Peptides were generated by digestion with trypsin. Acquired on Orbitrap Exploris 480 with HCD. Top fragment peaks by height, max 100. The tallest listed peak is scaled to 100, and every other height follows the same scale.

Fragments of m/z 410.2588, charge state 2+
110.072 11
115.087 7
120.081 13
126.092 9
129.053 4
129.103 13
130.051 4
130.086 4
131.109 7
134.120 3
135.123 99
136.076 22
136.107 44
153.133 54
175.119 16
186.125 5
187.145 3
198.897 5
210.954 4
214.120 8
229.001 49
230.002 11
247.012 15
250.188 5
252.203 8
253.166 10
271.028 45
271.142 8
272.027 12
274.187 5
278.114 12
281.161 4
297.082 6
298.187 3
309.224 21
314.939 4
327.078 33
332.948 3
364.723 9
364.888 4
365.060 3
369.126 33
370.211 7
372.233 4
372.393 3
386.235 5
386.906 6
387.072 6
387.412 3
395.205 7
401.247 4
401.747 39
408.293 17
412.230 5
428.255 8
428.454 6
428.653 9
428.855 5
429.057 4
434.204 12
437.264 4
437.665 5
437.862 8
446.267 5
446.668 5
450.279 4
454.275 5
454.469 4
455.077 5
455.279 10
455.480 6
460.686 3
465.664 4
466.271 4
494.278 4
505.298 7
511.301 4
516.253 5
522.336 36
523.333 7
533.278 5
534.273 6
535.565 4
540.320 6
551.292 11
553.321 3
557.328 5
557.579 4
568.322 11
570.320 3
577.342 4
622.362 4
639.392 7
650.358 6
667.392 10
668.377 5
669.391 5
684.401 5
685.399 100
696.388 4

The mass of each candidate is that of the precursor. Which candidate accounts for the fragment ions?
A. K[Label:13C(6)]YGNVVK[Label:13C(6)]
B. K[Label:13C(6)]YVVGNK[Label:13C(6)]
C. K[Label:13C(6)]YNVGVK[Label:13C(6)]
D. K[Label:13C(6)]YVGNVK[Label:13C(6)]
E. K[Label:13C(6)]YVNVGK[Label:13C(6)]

C.

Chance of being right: 0.99
Labelled peaks:
y1 153.133
y2 252.203
y3 309.224
y4 408.293
y5 522.336
y6 685.399
b2 298.187
b3 412.230
b4 511.301
b5 568.322
b6 667.392
y1-H2O 135.123
y1-NH3 136.107
y6-NH3 668.377
b2-NH3 281.161
b3-NH3 395.205
b4-NH3 494.278
b5-NH3 551.292
b6-NH3 650.358
a6 639.392
precursor-NH3++ 401.747
int. NVG 271.142
int. NVGV 370.211
int. YNVG 434.204
imm(Y) 136.076